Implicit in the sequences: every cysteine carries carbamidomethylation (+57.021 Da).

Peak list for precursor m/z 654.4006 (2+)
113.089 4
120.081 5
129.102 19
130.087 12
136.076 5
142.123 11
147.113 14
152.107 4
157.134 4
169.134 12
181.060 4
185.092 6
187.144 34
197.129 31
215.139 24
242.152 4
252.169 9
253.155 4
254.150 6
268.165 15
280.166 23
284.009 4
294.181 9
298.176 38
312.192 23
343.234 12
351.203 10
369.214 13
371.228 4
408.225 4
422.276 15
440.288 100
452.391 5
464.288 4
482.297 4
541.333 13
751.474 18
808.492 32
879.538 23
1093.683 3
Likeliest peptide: LTTLAGPLTPPVK [0.99]
Mods: none
Calculated mass: 1306.7860 Da
Explained intensity: 78%
Bonds covered: 8 of 12
Organism: Homo sapiens
Measured neutral mass: 1306.787 Da
Order taken from the database: L1-T2, T3-L4, P7-L8, P11-V12
Explained peaks: 129.10 = y1-H2O, 130.09 = y1-NH3, 147.11 = y1, 187.14 = a2, 197.13 = b2-H2O, 215.14 = b2, 242.15 = internal LAG, 268.17 = internal GPL, 294.18 = internal PPV, 298.18 = b3-H2O, 312.19 = internal PLT, 343.23 = y3, 369.21 = internal GPLT, 422.28 = y4-H2O, 440.29 = y4, 482.30 = b5-H2O, 541.33 = y5, 751.47 = y7, 808.49 = y8, 879.54 = y9

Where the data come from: Species: Homo sapiens. Spectra were acquired by HCD fragmentation.